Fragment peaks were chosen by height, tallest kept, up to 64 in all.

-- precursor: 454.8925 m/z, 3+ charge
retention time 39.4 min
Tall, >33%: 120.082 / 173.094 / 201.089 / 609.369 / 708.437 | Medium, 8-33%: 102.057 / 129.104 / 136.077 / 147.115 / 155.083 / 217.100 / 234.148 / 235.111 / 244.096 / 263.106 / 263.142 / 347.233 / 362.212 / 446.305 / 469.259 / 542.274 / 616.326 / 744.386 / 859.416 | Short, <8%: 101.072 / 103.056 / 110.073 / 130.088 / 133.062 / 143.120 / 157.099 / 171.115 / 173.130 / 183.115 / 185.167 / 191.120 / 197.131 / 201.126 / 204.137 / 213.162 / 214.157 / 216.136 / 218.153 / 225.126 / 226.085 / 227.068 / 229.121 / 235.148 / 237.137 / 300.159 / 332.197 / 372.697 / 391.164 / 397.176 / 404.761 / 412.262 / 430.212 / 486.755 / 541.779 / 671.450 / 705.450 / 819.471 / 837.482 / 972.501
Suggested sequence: FDQLDGAFHNAK, high
Modifications: none; Formula: C61H87N17O19; Mass error: +14.1 ppm; Bond coverage: 9 of 11; Neutral mass: 1361.656 Da
Marked peaks:
imm. Q	101.072
imm. H	110.073
imm. F	120.082
y1-H2O+	129.104
y1-NH3+	130.088
y1+	147.115
y2-NH3+	201.126
y2+	218.153
a2+	235.111
int DGA	244.096
b2+	263.106
y3+	332.197
y7++	372.697
b3+	391.164
y8++	430.212
y4+	469.259
y9++	486.755
y10-H2O++	541.779
y10-NH3++	542.274
y5+	616.326
y7+	744.386
y8+	859.416
y9+	972.501
Likely also present: AEVYVLSK (2+), giving b2+ 201.089, y2+ 234.148, b3+ 300.159, y3+ 347.233, y4+ 446.305, y5+ 609.369, y6+ 708.437, y7+ 837.482

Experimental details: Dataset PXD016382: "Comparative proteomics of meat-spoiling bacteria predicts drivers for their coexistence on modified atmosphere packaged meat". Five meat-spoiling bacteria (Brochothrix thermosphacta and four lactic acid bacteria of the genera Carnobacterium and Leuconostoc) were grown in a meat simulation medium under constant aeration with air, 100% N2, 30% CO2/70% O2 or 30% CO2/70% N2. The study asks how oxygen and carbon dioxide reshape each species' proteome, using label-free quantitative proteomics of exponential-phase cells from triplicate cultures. Protein digestion was performed with trypsin. Spectra were acquired by HCD fragmentation; the instrument was Q Exactive HF-X.